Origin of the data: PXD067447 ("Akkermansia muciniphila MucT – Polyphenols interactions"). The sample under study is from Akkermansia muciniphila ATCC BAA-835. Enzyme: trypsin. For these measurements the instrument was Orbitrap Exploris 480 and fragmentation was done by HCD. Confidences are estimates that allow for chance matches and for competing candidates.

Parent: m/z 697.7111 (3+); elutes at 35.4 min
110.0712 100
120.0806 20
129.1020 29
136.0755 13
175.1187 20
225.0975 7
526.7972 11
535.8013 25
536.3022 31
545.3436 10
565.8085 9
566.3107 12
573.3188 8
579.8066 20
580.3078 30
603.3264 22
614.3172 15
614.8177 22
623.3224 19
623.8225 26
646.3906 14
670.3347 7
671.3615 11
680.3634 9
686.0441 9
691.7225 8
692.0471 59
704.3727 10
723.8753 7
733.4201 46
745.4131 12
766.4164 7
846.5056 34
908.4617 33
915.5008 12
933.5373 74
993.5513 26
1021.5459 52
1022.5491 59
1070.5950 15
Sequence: RFLADTFGLHSLSTGSLLR (confidence 0.90)
Elemental formula: C94H151N27O27 | Mass error: -7.5 ppm | Share of listed intensity explained: 81% | Backbone bonds with an ion: 10 of 18 | Organism: Akkermansia muciniphila | Neutral mass: 2090.111 Da | Peptide ends: one end was not made by the enzyme | Order taken from the database: R1-D5, F7-G8, G15-L18
Ions assigned:
110.0712 100 immonium H
120.0806 20 immonium F
129.1020 29 unassigned
136.0755 13 unassigned
175.1187 20 y1
225.0975 7 int HS
526.7972 11 y10-H2O 2+
535.8013 25 y10 2+
536.3022 31 y10 2+ iso1
545.3436 10 y5
565.8085 9 unassigned
566.3107 12 unassigned
573.3188 8 unassigned
579.8066 20 b10 2+
580.3078 30 unassigned
603.3264 22 b5
614.3172 15 b11-H2O 2+
614.8177 22 b11-H2O 2+ iso1
623.3224 19 b11 2+
623.8225 26 b11 2+ iso1
646.3906 14 y6
670.3347 7 unassigned
671.3615 11 unassigned
680.3634 9 unassigned
686.0441 9 unassigned
691.7225 8 unassigned
692.0471 59 p-NH3 3+
704.3727 10 b6
723.8753 7 unassigned
733.4201 46 y7
745.4131 12 unassigned
766.4164 7 unassigned
846.5056 34 y8
908.4617 33 b8
915.5008 12 unassigned
933.5373 74 y9
993.5513 26 a9
1021.5459 52 b9
1022.5491 59 b9 iso1
1070.5950 15 y10